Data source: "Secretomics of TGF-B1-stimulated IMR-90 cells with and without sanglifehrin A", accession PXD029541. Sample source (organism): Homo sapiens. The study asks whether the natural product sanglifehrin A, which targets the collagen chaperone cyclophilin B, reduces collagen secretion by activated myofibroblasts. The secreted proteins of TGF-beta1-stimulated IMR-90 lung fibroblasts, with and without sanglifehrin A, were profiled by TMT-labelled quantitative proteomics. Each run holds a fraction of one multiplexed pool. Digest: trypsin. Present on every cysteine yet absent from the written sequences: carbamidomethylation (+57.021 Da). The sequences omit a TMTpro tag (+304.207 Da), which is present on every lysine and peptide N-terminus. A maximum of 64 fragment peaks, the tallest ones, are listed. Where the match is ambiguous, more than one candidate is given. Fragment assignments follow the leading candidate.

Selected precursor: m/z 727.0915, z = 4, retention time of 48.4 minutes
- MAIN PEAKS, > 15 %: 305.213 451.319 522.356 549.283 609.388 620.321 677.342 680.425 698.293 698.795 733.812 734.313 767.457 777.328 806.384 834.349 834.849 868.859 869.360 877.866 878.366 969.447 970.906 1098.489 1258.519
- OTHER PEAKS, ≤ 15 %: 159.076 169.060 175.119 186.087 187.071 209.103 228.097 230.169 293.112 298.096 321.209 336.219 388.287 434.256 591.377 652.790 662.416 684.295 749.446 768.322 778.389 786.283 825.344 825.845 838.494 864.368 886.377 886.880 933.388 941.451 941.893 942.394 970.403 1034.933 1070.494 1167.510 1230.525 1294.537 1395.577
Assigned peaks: y1 451.319, y2 522.356, y3 609.388, y4 680.425, y5 767.457, y6 838.494, b1 434.256, b2 549.283, b3 620.321, b4 677.342, b5 806.384, b6 969.447, b7 1098.489, b8 1258.519, b9 1395.577, b9++ 698.293, b10++ 733.812, b11++ 777.328, b12++ 834.349, b13++ 877.866, b14++ 941.893, b15++ 970.403, y3-H2O 591.377, y4-H2O 662.416, y5-H2O 749.446, b11-H2O++ 768.322, b12-H2O++ 825.344, b13-H2O++ 868.859, b14-NH3++ 933.388, a5 778.389, a6 941.451, a7 1070.494, a8 1230.525, int AS 159.076, int QG 186.087, int DA 187.071, int HA 209.103, int EY 293.112, int CH 298.096, intact tag 305.213, b9++ 13C 698.795, b10++ 13C 734.313, b12-H2O++ 13C 825.845, b12++ 13C 834.849, b13-H2O++ 13C 869.360, b13++ 13C 878.366, b14++ 13C 942.394
What it could be:
1. EDAGEYECHASNSQGQASASAK (confident, 99%)
Modifications: only the fixed ones | Theoretical neutral mass: 2904.3441 Da | Intensity explained: 88% | Protein: Insulin-like growth factor-binding protein 7 (IGFBP7, Q16270) | Location: 241-262 | Protein's organism: Homo sapiens